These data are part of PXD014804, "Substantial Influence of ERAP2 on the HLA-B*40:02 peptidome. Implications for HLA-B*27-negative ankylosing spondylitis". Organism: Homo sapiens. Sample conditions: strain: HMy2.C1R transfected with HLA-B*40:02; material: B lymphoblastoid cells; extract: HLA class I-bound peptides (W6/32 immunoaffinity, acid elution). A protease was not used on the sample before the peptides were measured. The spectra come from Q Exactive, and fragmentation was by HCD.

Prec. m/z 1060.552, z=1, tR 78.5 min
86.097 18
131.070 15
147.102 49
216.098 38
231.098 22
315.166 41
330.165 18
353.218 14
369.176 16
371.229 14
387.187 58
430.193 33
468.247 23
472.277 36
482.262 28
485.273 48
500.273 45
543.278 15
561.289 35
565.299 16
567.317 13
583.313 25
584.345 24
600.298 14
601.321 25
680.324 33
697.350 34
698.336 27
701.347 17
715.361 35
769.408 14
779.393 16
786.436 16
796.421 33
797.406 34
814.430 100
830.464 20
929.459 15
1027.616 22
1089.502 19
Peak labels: 86.097 -> Imm-L/I | 216.098 -> int(TN) | 231.098 -> b2 | 315.166 -> int(TNV) | 330.165 -> b3 | 371.229 -> int(VGIT) | 387.187 -> b4 | 430.193 -> int(TNVD) | 472.277 -> a5 | 482.262 -> b5-H2O | 500.273 -> b5 | 543.278 -> y5-H2O | 561.289 -> y5 | 583.313 -> b6-H2O | 601.321 -> b6 | 697.350 -> b7-H2O | 698.336 -> b7-NH3 | 715.361 -> b7 | 786.436 -> a8 | 796.421 -> b8-H2O | 797.406 -> b8-NH3 | 814.430 -> b8 | 830.464 -> y8 | 929.459 -> b9
Shortlist:
1) TEVGITNVDL (confidence 0.99)
Calculated monoisotopic mass: 1059.5448 Da; Cleavages seen: 8 of 9; Organism: Homo sapiens; Observed mass: 1059.545 Da; Residues the ladder does not order: T1-E2